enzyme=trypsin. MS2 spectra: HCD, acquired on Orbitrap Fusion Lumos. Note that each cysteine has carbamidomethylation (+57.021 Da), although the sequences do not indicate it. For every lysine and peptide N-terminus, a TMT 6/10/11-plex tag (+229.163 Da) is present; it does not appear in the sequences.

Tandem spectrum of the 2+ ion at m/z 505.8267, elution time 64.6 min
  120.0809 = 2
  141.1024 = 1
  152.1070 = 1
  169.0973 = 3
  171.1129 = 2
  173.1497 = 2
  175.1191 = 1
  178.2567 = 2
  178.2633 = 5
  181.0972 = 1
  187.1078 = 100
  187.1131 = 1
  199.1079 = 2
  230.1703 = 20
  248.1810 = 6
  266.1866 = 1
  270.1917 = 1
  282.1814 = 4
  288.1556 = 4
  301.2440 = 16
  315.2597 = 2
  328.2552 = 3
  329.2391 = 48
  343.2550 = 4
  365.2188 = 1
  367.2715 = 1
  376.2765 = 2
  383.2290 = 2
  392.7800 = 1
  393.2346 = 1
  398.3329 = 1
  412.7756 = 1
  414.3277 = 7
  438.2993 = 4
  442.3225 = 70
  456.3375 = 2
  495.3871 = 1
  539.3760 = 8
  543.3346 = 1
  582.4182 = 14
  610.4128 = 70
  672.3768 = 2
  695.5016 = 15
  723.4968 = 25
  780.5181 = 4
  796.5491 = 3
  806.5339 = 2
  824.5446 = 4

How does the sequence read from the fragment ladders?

The 2+ precursor at m/z 505.8267 corresponds to a neutral mass of 1009.639 Da.

b fragments, read from the N-terminus, starting with one proton (1.007):
b1 329.2391: +328.2318 = V with the terminal +229.16
b2 442.3225: +113.0834 = L/I
b3 539.3760: +97.0535 = P
b4 610.4128: +71.0368 = A
b5 723.4968: +113.0840 = L/I
b6 824.5446: +101.0478 = T
Last b -> MH+ - H2O (whole peptide): 168.09 = possibly A + P

Together the steps give VLPALT<168.09>, with each open stretch written as its mass. L is written for L/I.

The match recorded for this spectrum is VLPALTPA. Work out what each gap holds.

The gap of 168.09 is PA, calculated 168.090.
Calculated mass 1009.637 Da; observed 1009.639 Da.

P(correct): 0.99
Labelled peaks: 169.0973 is y2-H2O, 171.1129 is TP-CO internal, 181.0972 is TP-H2O internal, 187.1078 is y2, 199.1079 is TP internal, 230.1703 is tag ion, 282.1814 is LPA internal, 288.1556 is y3, 301.2440 is a1, 329.2391 is b1, 383.2290 is y4-H2O, 414.3277 is a2, 442.3225 is b2, 539.3760 is b3, 582.4182 is a4, 610.4128 is b4, 695.5016 is a5, 723.4968 is b5, 796.5491 is a6, 806.5339 is b6-H2O, 824.5446 is b6